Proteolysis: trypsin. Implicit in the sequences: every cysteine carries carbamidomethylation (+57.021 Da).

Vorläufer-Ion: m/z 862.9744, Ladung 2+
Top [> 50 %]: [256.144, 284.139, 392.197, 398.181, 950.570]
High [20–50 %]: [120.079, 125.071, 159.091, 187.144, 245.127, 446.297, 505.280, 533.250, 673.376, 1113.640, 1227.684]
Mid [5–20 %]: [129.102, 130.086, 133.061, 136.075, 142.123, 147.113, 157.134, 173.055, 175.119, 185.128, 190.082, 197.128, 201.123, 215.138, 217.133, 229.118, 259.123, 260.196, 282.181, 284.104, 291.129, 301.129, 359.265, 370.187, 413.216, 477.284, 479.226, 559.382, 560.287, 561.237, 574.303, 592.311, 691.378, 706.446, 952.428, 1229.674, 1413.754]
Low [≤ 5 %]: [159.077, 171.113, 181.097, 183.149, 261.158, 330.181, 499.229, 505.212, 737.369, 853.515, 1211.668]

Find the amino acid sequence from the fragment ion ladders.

Charge 2+ and m/z 862.9744 put the neutral mass of the precursor at 1723.934 Da.

For the y series, read from the C-terminus and start from water plus a proton (19.018):
y1 147.113: +128.095 = K
y2 260.196: +113.083 = L/I
y3 359.265: +99.069 = V
y4 446.297: +87.032 = S
y5 559.382: +113.085 = L/I
y6 706.446: +147.064 = F
y7 853.515: +147.069 = F
y8 950.570: +97.055 = P
y9 1113.640: +163.070 = Y
y10 1227.684: +114.044 = N
y11 1413.754: +186.070 = W
Gap between the last y ion and the whole peptide (MH+): 311.19 = residues left unassigned

Sequence with mass gaps: <311.19>WNYPFFLSVLK. L is written for L/I.

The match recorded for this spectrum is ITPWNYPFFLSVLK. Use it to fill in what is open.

Gap 311.19 -> ITP (311.185)
Calculated mass 1723.934 Da; observed 1723.934 Da.

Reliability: 99%
Fragment assignments: y1 at 147.113 | y2 at 260.196 | y3 at 359.265 | y4 at 446.297 | y5 at 559.382 | y6 at 706.446 | y7 at 853.515 | y8 at 950.570 | y9 at 1113.640 | y10 at 1227.684 | y11 at 1413.754 | b2 at 215.138 | y1-H2O at 129.102 | y1-NH3 at 130.086 | b2-H2O at 197.128 | a2 at 187.144 | int PFF at 392.197 | int PWN at 398.181 | int TPWN at 499.229 | int PFFL at 505.280 | int PFFLS at 592.311 | int PFFLSV at 691.378 | imm F at 120.079 | imm Y at 136.075 | imm W at 159.091